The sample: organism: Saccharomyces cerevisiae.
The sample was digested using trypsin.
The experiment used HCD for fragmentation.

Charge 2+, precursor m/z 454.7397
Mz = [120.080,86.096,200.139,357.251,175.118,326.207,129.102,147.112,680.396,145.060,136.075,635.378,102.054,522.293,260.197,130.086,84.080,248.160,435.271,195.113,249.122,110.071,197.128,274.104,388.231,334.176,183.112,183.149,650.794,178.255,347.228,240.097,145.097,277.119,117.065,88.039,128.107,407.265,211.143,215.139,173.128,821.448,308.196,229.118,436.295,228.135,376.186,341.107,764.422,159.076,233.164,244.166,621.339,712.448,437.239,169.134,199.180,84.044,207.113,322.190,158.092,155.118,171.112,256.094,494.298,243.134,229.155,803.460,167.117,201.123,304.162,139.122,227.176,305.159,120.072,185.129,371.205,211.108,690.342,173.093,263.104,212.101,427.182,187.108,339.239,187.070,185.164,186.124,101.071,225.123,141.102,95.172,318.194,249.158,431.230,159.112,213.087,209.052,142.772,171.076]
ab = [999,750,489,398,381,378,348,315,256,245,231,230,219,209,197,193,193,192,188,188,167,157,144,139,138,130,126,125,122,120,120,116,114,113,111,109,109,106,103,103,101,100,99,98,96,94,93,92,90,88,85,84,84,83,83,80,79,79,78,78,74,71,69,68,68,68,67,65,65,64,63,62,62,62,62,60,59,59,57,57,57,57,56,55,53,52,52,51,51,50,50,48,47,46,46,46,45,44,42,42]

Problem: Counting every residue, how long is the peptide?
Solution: The peptide is 8 residues long.

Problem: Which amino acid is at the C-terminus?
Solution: K = lysine.

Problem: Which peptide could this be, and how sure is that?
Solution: SGEIDFIK
How sure: 0.99
Close rivals: none in contention

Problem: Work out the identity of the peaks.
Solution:
* 84.044 = immonium E-H2O
* 84.080 = immonium K-NH3
* 86.096 = immonium L/I
* 88.039 = immonium D
* 102.054 = immonium E
* 117.065 = a_2
* 120.080 = immonium F
* 129.102 = y_1-H2O
* 130.086 = y_1-NH3
* 145.060 = b_2
* 147.112 = y_1
* 256.094 = b_3-H2O
* 260.197 = y_2
* 274.104 = b_3
* 318.194 = y_5++
* 376.186 = internal IDF
* 407.265 = y_3
* 522.293 = y_4
* 635.378 = y_5
* 764.422 = y_6
* 821.448 = y_7

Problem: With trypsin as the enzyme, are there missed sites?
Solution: The peptide contains none.

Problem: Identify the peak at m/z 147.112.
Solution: That's y_1 at m/z 147.112, in other words the last residue (K), charge 1+.